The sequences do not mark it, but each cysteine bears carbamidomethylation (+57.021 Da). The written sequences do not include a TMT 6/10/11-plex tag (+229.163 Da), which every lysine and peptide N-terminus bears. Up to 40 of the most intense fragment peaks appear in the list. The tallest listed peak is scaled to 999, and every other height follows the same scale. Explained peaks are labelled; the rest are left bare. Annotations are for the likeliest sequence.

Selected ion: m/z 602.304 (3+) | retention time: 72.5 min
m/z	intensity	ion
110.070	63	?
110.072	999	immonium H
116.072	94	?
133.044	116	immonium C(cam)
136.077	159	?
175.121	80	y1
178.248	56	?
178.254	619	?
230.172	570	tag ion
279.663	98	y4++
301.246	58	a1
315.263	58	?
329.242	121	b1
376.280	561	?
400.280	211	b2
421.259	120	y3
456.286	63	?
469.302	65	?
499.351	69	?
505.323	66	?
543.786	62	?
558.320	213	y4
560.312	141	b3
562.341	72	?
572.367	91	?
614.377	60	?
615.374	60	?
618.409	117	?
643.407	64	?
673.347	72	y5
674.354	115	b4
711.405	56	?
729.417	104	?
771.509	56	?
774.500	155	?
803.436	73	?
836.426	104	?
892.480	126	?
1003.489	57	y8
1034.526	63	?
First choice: VACNQGCLDHVFR
Estimated confidence: firm, 99%
Mods: only the fixed ones
Chemical formula: C73[13C]4H122N23[15N]O22S2
Calculated monoisotopic mass: 1803.8711 Da
Matched intensity: 49%
Bond coverage: 9 of 12
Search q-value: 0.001
Source protein: NADH:flavin oxidoreductase/NADH oxidase (Dhaf_4536, B8FWN9)
Neutral mass: 1803.890 Da

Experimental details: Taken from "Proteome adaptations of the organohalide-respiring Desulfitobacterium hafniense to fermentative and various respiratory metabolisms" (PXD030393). The sample derives from Desulfitobacterium hafniense DCB-2. The sample: strain: DCB-2; material: cells; extract: OFF-Gel peptide fraction; fraction: 09. For digestion, trypsin was used. Instrument used: Orbitrap Fusion Lumos. Fragmentation used: HCD.